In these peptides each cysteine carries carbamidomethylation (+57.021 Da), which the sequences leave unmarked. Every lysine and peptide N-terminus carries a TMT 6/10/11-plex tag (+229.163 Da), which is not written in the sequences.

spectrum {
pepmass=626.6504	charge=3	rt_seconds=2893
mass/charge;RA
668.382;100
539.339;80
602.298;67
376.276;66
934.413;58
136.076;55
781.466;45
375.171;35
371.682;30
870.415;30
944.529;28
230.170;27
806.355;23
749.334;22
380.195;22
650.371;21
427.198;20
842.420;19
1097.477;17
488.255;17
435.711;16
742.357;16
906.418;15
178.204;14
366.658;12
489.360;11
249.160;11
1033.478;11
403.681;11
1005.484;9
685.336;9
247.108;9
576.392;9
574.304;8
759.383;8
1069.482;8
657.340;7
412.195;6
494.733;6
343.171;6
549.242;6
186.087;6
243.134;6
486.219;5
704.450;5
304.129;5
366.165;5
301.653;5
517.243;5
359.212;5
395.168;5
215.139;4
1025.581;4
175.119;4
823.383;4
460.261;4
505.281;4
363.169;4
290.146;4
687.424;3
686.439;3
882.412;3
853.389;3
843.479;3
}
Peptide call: EENM(+15.99)GQYIEYK [99%]
Modifications: oxidation on M4 | Precursor error: +0.6 ppm | Bond coverage: 10 of 10 | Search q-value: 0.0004 | From protein: 15-hydroxyprostaglandin dehydrogenase [NAD(+)] (Hpgd, Q8VCC1) | Position in protein: 197-207 | Species: Mus musculus | Order not fixed by the main ion series: none
Assignments: imm(Y) at 136.076 | int GQ at 186.087 | int IE-CO at 215.139 | tag ion at 230.170 | int IE at 243.134 | b(1) at 359.212 | y(1) at 376.276 | a(2) at 460.261 | b(2) at 488.255 | y(2) at 539.339 | a(3) at 574.304 | b(3) at 602.298 | y(3)-H2O at 650.371 | y(3) at 668.382 | b(4)-CH4SO at 685.336 | b(5)-CH4SO at 742.357 | b(4) at 749.334 | y(4) at 781.466 | b(5) at 806.355 | b(6)-CH4SO at 870.415 | a(6) at 906.418 | b(6) at 934.413 | y(5) at 944.529 | b(7)-CH4SO at 1033.478 | a(7) at 1069.482 | b(7) at 1097.477

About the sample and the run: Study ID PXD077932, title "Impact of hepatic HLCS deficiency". organism=Mus musculus. Experimental condition: run type: fraction series; material: liver; genotype: Hlcs floxed; time: 24 h fasted; tmt mix: eGFP-injected control and iCre-injected Hlcs liver knockout; fraction: 21. Digested with trypsin. Recorded with HCD fragmentation (instrument: Orbitrap Fusion Lumos).